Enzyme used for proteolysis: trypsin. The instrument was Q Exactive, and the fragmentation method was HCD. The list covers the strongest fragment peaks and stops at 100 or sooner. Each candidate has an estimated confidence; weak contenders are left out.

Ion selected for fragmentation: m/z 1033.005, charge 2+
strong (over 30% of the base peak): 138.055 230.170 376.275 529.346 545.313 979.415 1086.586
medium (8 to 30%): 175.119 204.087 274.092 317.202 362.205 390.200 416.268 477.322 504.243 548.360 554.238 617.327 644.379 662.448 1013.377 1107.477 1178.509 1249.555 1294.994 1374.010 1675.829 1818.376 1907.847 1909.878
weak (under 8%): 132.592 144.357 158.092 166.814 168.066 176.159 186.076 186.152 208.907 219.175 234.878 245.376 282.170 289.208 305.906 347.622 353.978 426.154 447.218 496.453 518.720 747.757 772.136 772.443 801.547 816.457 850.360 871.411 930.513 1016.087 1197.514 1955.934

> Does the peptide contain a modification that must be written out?
Modified: yes (a TMT 6/10/11-plex tag on the N-terminus, carbamidomethylation on C1, carbamidomethylation on C6 and deamidation on N7).

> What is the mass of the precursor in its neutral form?
2063.995 Da, obtained as 2 × (m/z − 1.00728).

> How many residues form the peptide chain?
19 residues in total.

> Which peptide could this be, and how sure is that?
[TMT6plex]-C[Carbamidomethyl]GGLSC[Carbamidomethyl]N[Deamidated]GAAATADLALGR
Confidence: 99%

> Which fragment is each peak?
158.09 [y1-NH3] | 175.12 [y1] | 230.17 [intact tag] | 362.21 [a1] | 390.20 [b1] | 416.27 [y4] | 447.22 [b2] | 504.24 [b3] | 529.35 [y5] | 617.33 [b4] | 644.38 [y6] | 816.46 [y8] | 979.42 [b7] | 1086.59 [y12] | 1107.48 [b9] | 1178.51 [b10] | 1249.56 [b11] | 1675.83 [y18]

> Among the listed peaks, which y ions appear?
y1, y4, y5, y6, y8, y12 and y18.

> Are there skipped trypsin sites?
There are none.